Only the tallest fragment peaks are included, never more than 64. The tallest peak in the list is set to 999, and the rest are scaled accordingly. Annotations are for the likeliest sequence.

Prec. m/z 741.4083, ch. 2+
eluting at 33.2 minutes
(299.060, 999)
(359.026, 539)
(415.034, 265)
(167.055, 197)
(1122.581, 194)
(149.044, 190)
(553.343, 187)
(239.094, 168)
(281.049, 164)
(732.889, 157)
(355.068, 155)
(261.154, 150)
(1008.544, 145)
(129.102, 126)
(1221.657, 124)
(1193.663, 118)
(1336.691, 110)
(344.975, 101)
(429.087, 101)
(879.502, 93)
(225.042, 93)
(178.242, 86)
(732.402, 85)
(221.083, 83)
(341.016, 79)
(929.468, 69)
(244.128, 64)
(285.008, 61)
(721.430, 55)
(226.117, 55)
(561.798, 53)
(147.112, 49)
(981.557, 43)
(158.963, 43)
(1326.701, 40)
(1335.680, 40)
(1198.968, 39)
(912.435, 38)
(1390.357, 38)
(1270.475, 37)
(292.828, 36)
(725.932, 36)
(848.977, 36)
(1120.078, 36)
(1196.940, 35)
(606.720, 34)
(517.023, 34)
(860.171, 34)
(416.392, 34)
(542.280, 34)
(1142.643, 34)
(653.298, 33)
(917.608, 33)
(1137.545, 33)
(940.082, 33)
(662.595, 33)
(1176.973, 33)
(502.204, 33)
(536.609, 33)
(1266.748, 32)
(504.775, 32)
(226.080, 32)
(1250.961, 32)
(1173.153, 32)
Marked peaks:
| m/z | ion |
|---|---|
| 147.112 | y1+ |
| 261.154 | y2+ |
| 929.468 | y9+ |
| 553.343 | b5+ |
| 721.430 | b7+ |
| 879.502 | b9+ |
| 1008.544 | b10+ |
| 504.775 | b10++ |
| 1122.581 | b11+ |
| 561.798 | b11++ |
| 1221.657 | b12+ |
| 1335.680 | b13+ |
| 129.102 | y1-H2O+ |
| 244.128 | y2-NH3+ |
| 912.435 | y9-NH3+ |
| 1193.663 | a12+ |
| 732.402 | parent-H2O++ |
| 732.889 | parent-NH3++ |
First choice: RPSLVPASAENVNK
Assignment confidence: 99%
Alternative assignments: -
PTMs: none
Monoisotopic mass: 1480.7998 Da
Precursor mass error: +1.5 ppm
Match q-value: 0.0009
Measured neutral mass: 1480.802 Da
Residues whose order the peaks leave open: R1-V5, P6-A7, S8-A9

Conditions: The sample was prepared from Homo sapiens. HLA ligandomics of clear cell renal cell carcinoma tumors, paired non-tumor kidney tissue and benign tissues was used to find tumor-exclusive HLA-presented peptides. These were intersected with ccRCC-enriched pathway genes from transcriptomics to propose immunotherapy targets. Recorded for this sample: material: tumor tissue; clinical group: clear cell renal cell carcinoma; extract: HLA class II peptides (Tü39 and L243 immunoprecipitation). No enzymatic digestion preceded the measurement of these peptides. Fragmentation was carried out by HCD, with LTQ Orbitrap as the instrument.